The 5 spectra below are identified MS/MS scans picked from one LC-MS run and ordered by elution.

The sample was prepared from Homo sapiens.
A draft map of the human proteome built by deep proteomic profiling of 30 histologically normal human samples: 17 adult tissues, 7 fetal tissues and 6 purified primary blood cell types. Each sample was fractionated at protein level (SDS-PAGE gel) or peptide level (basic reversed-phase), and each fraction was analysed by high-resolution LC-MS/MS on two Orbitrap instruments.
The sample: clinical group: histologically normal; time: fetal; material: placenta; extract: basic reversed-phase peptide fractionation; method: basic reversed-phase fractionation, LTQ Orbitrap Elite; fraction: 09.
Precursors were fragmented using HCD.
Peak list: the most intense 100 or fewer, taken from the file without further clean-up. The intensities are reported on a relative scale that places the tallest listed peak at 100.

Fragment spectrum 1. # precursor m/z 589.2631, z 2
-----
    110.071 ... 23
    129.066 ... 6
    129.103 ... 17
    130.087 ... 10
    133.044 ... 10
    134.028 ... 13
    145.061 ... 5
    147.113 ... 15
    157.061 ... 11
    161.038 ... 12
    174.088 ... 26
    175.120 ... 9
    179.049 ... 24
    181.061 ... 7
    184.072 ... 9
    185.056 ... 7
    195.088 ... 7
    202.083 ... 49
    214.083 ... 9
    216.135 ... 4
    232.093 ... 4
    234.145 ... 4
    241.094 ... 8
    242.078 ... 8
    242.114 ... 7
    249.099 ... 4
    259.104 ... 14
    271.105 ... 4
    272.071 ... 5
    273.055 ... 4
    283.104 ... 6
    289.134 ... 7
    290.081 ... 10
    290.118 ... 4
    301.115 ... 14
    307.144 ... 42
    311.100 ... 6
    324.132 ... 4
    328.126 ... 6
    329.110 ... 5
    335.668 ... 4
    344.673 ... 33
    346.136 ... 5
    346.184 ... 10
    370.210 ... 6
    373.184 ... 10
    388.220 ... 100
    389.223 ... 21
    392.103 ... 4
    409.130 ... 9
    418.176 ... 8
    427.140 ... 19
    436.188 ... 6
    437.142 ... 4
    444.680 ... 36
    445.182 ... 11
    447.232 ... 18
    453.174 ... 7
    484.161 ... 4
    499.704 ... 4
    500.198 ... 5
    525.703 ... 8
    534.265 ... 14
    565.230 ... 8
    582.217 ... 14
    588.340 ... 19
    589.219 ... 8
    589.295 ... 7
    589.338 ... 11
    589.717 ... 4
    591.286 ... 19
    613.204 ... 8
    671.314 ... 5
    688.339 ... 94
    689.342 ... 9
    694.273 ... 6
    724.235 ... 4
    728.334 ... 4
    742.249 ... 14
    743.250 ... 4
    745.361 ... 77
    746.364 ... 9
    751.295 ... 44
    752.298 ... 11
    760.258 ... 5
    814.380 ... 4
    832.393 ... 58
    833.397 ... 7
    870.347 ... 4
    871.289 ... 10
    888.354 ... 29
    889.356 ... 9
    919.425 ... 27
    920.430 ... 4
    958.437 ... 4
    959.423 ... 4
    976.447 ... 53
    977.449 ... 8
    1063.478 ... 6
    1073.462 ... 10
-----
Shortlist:
- NSGSSGPGSTGNR: 99%
Bonds covered: 11 of 12
Fragment assignments: y7 (688.339), y8 (745.361), y9 (832.393), y11 (976.447), b2 (202.083), y7^2+ (344.673), y10 (919.425), a2 (174.088), y6 (591.286), y4 (447.232), b3 (259.104), y5 (534.265), y8^2+ (373.184), y3 (346.184), b2-H2O (184.072), y8 iso1 (746.364), y7 iso1 (689.342), int(SGS-H2O) (214.083), y1 (175.120), y11 iso1 (977.449), b3-NH3 (242.078), b3-H2O (241.094), y9 iso1 (833.397), int(SGP) (242.114), b2-NH3 (185.056), b4-H2O (328.126), y12 (1063.478), int(SG) (145.061), y7-NH3 (671.314), b4 (346.136), b4-NH3 (329.110), y11-H2O (958.437), y8-NH3 (728.334), y9-H2O (814.380), y7-H2O^2+ (335.668), y10 iso1 (920.430), int(SGS) (232.093), y11-NH3 (959.423)

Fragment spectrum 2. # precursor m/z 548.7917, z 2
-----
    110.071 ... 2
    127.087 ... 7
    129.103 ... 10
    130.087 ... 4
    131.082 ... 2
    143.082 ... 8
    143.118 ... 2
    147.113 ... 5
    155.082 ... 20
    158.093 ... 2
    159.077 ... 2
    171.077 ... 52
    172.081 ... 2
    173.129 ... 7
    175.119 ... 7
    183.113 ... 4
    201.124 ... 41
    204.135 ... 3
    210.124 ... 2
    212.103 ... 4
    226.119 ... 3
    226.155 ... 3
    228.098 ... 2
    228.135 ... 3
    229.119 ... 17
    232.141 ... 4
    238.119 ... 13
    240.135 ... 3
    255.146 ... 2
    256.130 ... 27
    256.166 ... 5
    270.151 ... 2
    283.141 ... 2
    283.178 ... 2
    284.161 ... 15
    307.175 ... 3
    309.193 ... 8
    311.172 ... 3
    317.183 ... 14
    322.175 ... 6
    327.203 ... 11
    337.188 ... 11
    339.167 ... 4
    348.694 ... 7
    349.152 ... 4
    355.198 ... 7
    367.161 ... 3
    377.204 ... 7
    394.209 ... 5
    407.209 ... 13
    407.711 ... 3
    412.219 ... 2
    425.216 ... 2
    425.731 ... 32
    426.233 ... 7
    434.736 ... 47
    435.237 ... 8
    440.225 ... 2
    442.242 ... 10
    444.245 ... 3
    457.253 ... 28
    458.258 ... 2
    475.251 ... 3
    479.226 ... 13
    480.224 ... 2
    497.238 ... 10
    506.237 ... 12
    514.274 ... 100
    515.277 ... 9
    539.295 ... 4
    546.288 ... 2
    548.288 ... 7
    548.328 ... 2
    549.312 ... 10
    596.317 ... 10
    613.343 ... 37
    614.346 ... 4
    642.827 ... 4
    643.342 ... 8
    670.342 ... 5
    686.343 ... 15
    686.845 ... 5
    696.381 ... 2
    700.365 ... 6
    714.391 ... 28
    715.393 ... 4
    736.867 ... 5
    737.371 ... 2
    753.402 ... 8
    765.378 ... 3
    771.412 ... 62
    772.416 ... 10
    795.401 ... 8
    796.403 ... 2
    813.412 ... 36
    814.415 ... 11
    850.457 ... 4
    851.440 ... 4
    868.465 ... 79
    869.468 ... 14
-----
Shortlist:
- VQ[Deamidated]PGTVGPQGR: 99%
Bonds covered: 8 of 10
Fragment assignments: y5 (514.274), y9 (868.465), y8 (771.412), y9^2+ (434.736), a2 (201.124), y6 (613.343), y9-H2O^2+ (425.731), y4 (457.253), y7 (714.391), int(PGT) (256.130), int(PG) (155.082), b2 (229.119), y9 iso1 (869.468), int(PGT-H2O) (238.119), y8 iso1 (772.416), y6-NH3 (596.317), y5 iso1 (515.277), y9^2+ iso1 (435.237), y8-H2O (753.402), y7-H2O^2+ (348.694), y9-H2O^2+ iso1 (426.233), int(PGTV) (355.198), int(PG-CO) (127.087), y1 (175.119), y8-H2O^2+ (377.204), y2 (232.141), y7 iso1 (715.393), y6 iso1 (614.346), y9-NH3 (851.440), y9-H2O (850.457), y6^2+ (307.175), int(PQ) (226.119), int(PGTVG) (412.219), y1-NH3 (158.093), int(GPQ) (283.141), int(GT) (159.077), y4 iso1 (458.258), int(GT-CO) (131.082), y4-NH3 (440.225), y7-H2O (696.381)

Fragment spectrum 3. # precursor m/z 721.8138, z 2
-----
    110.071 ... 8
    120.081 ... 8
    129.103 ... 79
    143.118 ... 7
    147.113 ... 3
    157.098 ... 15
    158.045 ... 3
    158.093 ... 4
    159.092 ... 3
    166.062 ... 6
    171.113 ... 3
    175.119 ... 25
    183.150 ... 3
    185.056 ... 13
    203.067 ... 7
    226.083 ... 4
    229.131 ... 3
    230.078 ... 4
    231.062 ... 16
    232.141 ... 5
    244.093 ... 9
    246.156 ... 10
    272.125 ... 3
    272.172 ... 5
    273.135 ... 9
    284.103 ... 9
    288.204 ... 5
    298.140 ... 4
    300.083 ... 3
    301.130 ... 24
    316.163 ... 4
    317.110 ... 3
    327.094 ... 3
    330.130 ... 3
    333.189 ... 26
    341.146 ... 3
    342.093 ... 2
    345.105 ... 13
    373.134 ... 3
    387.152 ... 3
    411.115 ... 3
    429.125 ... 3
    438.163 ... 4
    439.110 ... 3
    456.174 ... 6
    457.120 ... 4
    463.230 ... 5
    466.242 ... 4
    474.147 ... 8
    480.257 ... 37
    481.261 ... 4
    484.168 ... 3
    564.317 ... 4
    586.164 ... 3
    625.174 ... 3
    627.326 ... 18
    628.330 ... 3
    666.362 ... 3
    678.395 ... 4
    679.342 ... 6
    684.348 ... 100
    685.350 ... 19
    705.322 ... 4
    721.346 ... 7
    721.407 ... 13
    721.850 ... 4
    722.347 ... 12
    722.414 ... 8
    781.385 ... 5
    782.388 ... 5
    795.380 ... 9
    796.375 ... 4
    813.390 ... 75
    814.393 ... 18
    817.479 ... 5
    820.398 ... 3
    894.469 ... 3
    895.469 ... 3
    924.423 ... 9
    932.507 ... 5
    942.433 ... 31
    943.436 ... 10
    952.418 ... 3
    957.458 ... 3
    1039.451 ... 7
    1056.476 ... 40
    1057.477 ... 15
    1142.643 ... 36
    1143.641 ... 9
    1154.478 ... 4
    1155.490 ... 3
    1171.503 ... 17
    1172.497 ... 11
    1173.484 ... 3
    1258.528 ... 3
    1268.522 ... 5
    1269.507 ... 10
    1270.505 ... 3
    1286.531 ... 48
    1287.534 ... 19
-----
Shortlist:
- GVN[Deamidated]DNEEGFFSAR: 99%
Bonds covered: 11 of 12
Fragment assignments: y6 (684.348), a2 (129.103), y7 (813.390), y11 (1286.531), y9 (1056.476), y4 (480.257), y8 (942.433), y3 (333.189), y1 (175.119), y11 iso1 (1287.534), y6 iso1 (685.350), y5 (627.326), y7 iso1 (814.393), y10 (1171.503), int(N[Deamidated]D) (231.062), y9 iso1 (1057.477), b2 (157.098), int(N[Deamidated]DN) (345.105), y10 iso1 (1172.497), y2 (246.156), y11-NH3 (1269.507), y8 iso1 (943.436), y8-H2O (924.423), int(NE) (244.093), y7-H2O (795.380), int(N[Deamidated]DNE) (474.147), immonium F (120.081), int(N[Deamidated]D-CO) (203.067), y9-NH3 (1039.451), y4-NH3 (463.230), y3-NH3 (316.163), int(NE-H2O) (226.083), y10-NH3 (1154.478), y4 iso1 (481.261), y1-NH3 (158.093), int(DN) (230.078), b5-NH3 (484.168), y10-NH3 iso1 (1155.490), y5 iso1 (628.330), y11-NH3 iso1 (1270.505), y2-NH3 (229.131), b3 (272.125), b4 (387.152), int(NEE) (373.134), int(VN[Deamidated]D) (330.130)

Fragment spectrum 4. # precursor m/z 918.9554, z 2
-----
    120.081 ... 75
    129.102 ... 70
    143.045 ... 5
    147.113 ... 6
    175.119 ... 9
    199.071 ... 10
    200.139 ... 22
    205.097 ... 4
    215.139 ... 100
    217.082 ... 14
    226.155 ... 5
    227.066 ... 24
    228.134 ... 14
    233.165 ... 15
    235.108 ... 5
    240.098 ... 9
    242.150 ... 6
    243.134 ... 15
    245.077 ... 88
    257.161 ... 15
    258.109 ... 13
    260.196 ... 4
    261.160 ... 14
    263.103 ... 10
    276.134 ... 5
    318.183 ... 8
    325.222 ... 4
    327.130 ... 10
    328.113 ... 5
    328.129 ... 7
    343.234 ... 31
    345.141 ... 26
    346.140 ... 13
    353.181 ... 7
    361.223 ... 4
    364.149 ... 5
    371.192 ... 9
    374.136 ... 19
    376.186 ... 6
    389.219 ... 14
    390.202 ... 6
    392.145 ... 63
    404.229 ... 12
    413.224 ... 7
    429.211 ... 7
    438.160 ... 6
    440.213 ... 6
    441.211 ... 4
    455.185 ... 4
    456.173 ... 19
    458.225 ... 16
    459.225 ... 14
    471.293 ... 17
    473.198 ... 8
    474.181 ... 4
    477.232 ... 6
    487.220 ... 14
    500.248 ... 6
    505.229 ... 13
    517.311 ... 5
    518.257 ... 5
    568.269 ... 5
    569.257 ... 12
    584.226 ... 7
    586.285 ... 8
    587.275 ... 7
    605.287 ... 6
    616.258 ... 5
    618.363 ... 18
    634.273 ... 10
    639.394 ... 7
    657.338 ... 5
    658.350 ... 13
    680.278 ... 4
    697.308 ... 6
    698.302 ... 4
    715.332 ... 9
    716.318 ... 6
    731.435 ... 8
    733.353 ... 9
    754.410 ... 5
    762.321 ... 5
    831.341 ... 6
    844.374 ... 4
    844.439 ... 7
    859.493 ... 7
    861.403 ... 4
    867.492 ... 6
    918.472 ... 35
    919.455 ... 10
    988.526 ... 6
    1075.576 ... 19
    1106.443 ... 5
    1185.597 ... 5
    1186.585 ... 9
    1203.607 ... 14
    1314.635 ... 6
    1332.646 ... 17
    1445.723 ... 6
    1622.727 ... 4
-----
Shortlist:
- EDFLEQSEQLFGAKPV: 99%
Bonds covered: 10 of 15
Fragment assignments: y2 (215.139), b2 (245.077), immonium F (120.081), b3 (392.145), y3 (343.234), int(EQS) (345.141), b2-H2O (227.066), int(AK) (200.139), y10 (1075.576), b3-H2O (374.136), y6 (618.363), y5 (471.293), int(LEQS) (458.225), int(LE) (243.134), int(GAK) (257.161), int(FL-CO) (233.165), int(FL) (261.160), b4-H2O (487.220), int(QLF) (389.219), a2 (217.082), b4 (505.229), int(EQ) (258.109), int(FGAK) (404.229), b5 (634.273), int(EQS-H2O) (327.130), int(DF) (263.103), int(EQ-H2O) (240.098), int(LEQ) (371.192), int(LFG) (318.183), int(QSEQ) (473.198), int(LEQ-H2O) (353.181), y8 (859.493), a4 (477.232), int(FLE) (390.202), int(QL) (242.150), int(DFL) (376.186), b5-H2O (616.258), int(FGA) (276.134), b6 (762.321), a3 (364.149), int(DF-CO) (235.108), int(KP) (226.155), y3-H2O (325.222), int(FG) (205.097), int(EQSE) (474.181)

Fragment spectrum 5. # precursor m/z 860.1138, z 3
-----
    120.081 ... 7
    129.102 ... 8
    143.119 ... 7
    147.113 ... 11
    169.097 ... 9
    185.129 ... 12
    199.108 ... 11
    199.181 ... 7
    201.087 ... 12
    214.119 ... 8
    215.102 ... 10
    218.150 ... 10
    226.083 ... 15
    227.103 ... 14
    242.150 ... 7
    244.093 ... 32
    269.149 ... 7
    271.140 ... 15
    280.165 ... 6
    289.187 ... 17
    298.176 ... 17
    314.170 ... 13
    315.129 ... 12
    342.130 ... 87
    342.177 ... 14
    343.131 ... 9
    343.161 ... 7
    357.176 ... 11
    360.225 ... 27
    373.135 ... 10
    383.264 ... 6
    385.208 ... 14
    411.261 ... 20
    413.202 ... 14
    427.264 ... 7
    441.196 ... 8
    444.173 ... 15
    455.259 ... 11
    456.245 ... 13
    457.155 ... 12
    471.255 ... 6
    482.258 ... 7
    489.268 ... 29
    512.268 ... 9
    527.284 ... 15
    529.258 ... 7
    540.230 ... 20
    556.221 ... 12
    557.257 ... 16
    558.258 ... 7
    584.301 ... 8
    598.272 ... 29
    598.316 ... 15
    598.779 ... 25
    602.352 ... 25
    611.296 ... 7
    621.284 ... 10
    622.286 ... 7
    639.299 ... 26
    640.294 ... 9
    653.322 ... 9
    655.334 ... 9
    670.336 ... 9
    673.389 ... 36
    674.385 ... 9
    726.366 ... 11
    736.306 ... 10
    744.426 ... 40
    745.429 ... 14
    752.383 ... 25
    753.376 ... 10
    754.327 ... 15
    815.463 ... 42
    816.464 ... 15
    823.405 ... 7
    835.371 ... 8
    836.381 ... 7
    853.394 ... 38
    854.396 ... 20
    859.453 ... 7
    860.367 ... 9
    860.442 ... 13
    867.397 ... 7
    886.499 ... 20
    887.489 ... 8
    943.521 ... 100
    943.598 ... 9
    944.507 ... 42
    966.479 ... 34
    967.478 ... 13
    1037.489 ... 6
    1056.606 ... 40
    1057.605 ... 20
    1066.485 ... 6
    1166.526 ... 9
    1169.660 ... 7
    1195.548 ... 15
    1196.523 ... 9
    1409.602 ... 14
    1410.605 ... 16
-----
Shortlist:
- VDPEDPTVIAENELLGAAAAIEAAAK: 99%
Bonds covered: 18 of 25
Fragment assignments: y11 (943.521), int(DPE) (342.130), y9 (815.463), y8 (744.426), y12 (1056.606), b8 (853.394), y7 (673.389), b9 (966.479), y5 (489.268), y4 (360.225), int(PEDPTV) (639.299), y6 (602.352), y10 (886.499), b8 iso1 (854.396), y12 iso1 (1057.605), int(PEDPT) (540.230), int(PTVI) (411.261), y3 (289.187), int(PTV) (298.176), int(AENE) (444.173), int(GAAA) (271.140), b7 (754.327), y9 iso1 (816.464), y8 iso1 (745.429), int(AAIE) (385.208), a4 (413.202), b9 iso1 (967.478), int(IAE) (314.170), int(DPED) (457.155), int(AEN) (315.129), b5 (556.221), y1 (147.113), int(NEL) (357.176), int(ENE) (373.135), b2 (215.102), y2 (218.150), int(DPE) iso1 (343.131), y1-H2O (129.102), int(AAA) (214.119), b4 (441.196), int(LGA) (242.150), int(EAAA) (343.161), int(PTV-H2O) (280.165), y5-H2O (471.255)